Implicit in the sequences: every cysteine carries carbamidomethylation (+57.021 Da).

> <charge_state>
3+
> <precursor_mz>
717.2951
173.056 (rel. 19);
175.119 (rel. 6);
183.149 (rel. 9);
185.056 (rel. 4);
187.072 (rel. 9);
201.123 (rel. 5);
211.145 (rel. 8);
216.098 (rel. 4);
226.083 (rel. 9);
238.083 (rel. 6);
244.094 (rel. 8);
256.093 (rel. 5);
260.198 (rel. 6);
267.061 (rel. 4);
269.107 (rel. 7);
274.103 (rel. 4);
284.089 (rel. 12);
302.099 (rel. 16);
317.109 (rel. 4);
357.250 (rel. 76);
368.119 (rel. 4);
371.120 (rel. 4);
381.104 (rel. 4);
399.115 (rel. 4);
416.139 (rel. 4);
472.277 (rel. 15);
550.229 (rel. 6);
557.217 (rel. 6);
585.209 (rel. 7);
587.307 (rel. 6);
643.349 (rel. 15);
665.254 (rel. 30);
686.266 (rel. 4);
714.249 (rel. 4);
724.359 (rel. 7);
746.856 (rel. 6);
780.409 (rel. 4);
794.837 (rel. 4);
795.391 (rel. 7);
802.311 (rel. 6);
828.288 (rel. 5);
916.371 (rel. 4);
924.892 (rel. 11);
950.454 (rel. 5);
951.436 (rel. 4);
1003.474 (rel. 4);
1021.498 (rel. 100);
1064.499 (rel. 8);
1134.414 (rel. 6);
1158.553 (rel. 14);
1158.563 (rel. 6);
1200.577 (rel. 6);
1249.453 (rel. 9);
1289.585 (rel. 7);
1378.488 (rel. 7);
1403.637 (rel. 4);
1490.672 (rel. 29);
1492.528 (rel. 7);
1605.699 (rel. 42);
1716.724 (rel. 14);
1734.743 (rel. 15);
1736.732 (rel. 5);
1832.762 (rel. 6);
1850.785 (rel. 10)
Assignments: 260.198 y2, 357.250 y3, 472.277 y4, 587.307 y5, 724.359 y6, 1021.498 y9, 1158.553 y10, 1289.585 y11, 1403.637 y12, 1490.672 y13, 1605.699 y14, 1734.743 y15, 924.892 y16^2, 173.056 b2, 302.099 b3, 416.139 b4, 794.837 y14-NH3^2, 1716.724 y15-H2O, 284.089 b3-H2O, 399.115 b4-NH3, 274.103 a3, 183.149 int PL-CO, 187.072 int GE, 211.145 int PL, 216.098 int EN-CO, 226.083 int EN-H2O, 244.094 int EN, 269.107 int MH, 317.109 int DSN, 368.119 int HDD, 550.229 int PEAHD, 665.254 int PEAHDD
Best hit: DGENEDSNMHPEAHDDPLK
How sure: 0.99
PTMs: none
Calculated monoisotopic mass: 2148.8654 Da
Intensity explained: 73%
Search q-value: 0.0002
From protein: Nuclear cap-binding protein subunit 2 (SMACR_05283, A0A8S8ZN74)
Residues: 36-54
Protein's organism: Sordaria macrospora
Observed mass: 2148.863 Da
Residues whose order the peaks leave open: D1-G2, P11-A13, L18-K19

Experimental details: The sample was sourced from Sordaria macrospora. Sample conditions: material: mycelium; medium: Sordaria Westergaard's medium with 50 nM biotin and 40 mg/L arginine; time: 4 days growth; treatment: biotin boost 10 µM, 30 min; extract: biotin affinity purification (Strep-Tactin). The digest was prepared with trypsin. For these measurements the instrument was Q Exactive HF. Where isotope peaks gave a fragment's charge, it was converted to its singly charged m/z.